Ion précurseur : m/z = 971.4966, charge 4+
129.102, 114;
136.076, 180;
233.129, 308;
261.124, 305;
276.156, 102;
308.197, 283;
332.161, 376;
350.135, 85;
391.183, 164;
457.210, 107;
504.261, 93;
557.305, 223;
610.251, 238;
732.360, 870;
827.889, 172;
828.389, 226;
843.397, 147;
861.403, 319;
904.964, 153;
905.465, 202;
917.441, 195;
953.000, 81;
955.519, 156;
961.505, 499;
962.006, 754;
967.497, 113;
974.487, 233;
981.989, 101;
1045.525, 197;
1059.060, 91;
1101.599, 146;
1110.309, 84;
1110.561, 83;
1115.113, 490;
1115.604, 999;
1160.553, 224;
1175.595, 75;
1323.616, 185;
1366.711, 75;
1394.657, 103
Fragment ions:
  129.102 y1-H2O
  136.076 immonium Y
  233.129 PY-CO internal
  261.124 PY internal
  276.156 y2
  308.197 LPP internal
  332.161 PYA internal
  350.135 YAD internal
  391.183 y3
  457.210 PMLD internal
  557.305 b5
  610.251 PYAYD internal
  732.360 y6
  827.889 y14^2+
  828.389 y14^2+ isotope
  843.397 y7-H2O
  861.403 y7
  904.964 b17^2+
  905.465 b17^2+ isotope
  953.000 b18-NH3^2+
  955.519 b9
  961.505 b18^2+
  962.006 b18^2+ isotope
  974.487 y8
  1045.525 y9
  1160.553 y10
  1323.616 y11
  1394.657 y12
Shortlist:
#1 TKQQAPSTIGYADGKYVLPPLPYAYDALEPMLDEK, 0.90
Elemental formula: C178H272N40O55S; Cleavages seen: 14 of 34; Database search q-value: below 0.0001; From protein: Superoxide dismutase (Amuc_1592, B2ULM5); Location: 2-36; Species: Akkermansia muciniphila; Order not fixed by the main ion series: T1-A5, P6-I9, G10-V17, P19-L21, P22-Y23, P30-L32, E34-K35

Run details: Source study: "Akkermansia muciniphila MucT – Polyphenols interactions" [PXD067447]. The sample was sourced from Akkermansia muciniphila ATCC BAA-835. Experimental condition: strain: MucT (ATCC BAA-835); material: cells; medium: basal medium; treatment: vehicle control; time: 12 h. The peptides come from proteins digested with trypsin. MS2 spectra: HCD, acquired on Orbitrap Exploris 480.